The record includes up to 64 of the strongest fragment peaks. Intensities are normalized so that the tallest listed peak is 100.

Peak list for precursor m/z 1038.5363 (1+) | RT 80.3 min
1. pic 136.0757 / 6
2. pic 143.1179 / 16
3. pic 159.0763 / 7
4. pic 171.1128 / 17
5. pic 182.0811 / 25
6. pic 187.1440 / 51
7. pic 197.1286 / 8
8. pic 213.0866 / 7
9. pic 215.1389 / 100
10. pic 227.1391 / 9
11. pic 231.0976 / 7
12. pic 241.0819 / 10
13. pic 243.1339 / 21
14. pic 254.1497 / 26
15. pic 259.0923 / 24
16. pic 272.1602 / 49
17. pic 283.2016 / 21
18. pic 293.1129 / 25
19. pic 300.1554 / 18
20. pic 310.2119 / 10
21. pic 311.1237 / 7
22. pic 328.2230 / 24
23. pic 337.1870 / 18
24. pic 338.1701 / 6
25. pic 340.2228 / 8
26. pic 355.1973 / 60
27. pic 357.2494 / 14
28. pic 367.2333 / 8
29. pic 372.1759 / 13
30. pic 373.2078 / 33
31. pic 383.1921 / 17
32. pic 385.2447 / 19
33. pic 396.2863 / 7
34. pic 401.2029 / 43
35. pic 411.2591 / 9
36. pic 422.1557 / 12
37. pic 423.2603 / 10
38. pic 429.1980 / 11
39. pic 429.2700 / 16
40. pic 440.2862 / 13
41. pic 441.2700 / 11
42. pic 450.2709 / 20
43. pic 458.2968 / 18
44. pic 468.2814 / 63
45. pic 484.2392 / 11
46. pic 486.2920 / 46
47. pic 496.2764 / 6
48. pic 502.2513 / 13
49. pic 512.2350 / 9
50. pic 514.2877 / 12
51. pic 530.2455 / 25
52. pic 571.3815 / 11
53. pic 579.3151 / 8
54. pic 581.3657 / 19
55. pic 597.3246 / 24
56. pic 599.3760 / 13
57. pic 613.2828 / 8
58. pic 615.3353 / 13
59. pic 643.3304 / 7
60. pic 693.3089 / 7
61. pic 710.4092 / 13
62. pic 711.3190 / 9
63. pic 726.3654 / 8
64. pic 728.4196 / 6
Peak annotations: [(136.0757, "imm. Y"), (182.0811, "y1"), (187.1440, "a2"), (215.1389, "b2"), (254.1497, "ITG-H2O internal"), (272.1602, "ITG internal"), (293.1129, "y2-H2O"), (300.1554, "GLE internal"), (311.1237, "y2"), (328.2230, "b3"), (372.1759, "LEE internal"), (385.2447, "LITG internal"), (401.2029, "TGLE internal"), (411.2591, "b4-H2O"), (422.1557, "y3-H2O"), (429.1980, "GLEE internal"), (429.2700, "b4"), (458.2968, "a5"), (468.2814, "b5-H2O"), (486.2920, "b5"), (571.3815, "a6"), (581.3657, "b6-H2O"), (599.3760, "b6"), (693.3089, "y6-H2O"), (710.4092, "b7-H2O"), (711.3190, "y6"), (728.4196, "b7")]
Proposed peptide: TLITGLEEY (secure, 99%)
Modified residues: none
Formula: C47H75N9O17
Mass error: +0.9 ppm
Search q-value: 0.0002
Protein's organism: Homo sapiens
Stretches of unproven order: T1-L2

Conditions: Origin (species): Homo sapiens. Experimental condition: extract: HLA-I bound peptides (immunoprecipitation). Note that the peptides were measured with no protease digestion. Spectra were recorded on Orbitrap Fusion Lumos using HCD fragmentation.